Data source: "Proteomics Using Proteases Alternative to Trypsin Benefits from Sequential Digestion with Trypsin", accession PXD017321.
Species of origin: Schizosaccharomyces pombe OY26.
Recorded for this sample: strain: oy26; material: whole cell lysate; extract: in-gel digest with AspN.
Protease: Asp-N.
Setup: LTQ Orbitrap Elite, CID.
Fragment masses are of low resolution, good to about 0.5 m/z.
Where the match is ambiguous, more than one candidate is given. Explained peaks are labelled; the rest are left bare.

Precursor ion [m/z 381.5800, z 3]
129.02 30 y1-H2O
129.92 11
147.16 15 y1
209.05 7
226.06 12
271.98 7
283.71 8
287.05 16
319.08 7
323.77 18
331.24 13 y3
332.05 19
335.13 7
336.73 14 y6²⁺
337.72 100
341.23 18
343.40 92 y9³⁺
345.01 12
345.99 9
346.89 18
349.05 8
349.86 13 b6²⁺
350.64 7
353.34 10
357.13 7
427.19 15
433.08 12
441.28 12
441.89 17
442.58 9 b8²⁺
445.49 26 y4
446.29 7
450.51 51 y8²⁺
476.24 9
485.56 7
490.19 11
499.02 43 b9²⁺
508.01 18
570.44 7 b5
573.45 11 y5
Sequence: DKKVVKNALK [very strong]
Molecular formula: C51H95N15O14 | Cleavages seen: 8 of 9 | Protein match: Zuotin (zuo1, Q9Y7I8) | Residues: 353-362 | Precursor neutral mass: 1141.718 Da | Order taken from the database: K3-V4